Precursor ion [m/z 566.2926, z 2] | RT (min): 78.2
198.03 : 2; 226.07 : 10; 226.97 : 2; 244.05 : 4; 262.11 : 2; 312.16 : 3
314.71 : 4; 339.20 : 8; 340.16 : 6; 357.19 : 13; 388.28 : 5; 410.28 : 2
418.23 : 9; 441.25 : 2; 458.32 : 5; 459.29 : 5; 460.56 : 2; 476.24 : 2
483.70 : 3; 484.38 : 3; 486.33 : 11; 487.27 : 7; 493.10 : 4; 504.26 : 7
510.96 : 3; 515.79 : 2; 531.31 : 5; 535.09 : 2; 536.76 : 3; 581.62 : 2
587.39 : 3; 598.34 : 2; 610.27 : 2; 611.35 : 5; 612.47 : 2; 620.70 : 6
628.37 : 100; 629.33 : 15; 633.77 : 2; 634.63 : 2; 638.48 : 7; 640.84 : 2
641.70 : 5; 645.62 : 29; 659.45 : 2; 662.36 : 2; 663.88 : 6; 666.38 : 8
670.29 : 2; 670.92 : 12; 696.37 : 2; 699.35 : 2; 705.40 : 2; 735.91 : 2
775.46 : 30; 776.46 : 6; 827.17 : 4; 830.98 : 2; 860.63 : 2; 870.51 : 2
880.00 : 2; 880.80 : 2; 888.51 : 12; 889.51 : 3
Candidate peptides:
1) QDIFPIRNE (prob. 99%)
Formula: C50H78N14O16; Bond coverage: 6 of 8; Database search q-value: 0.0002; From protein: Actin-related protein 2/3 complex subunit 5 (arc5, Q10316); Protein positions: 19-27; Organism: Schizosaccharomyces pombe; Precursor neutral mass: 1130.571 Da; Order not fixed by the main ion series: Q1-D2, N8-E9
Identified fragments: y2 at 262.11, y3 at 418.23, y4 at 531.31, y5 at 628.37, y5++ at 314.71, y6 at 775.46, y7 at 888.51, b3 at 357.19, b4 at 504.26, y5-H2O at 610.27, y5-NH3 at 611.35, b2-H2O at 226.07, b3-H2O at 339.20, b4-H2O at 486.33, b6-H2O at 696.37, a4 at 476.24, y5-NH3 13C at 612.47, y5 13C at 629.33, y6 13C at 776.46, y7 13C at 889.51

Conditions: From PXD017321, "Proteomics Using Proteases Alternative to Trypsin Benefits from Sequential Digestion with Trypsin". Material from Schizosaccharomyces pombe OY26 was analysed. Sample conditions: strain: oy26; material: whole cell lysate; extract: in-gel digest with GluC. The peptides come from proteins digested with Glu-C. MS/MS on LTQ Orbitrap Elite, fragmentation by CID. Expect fragment mass errors of up to 0.5 m/z.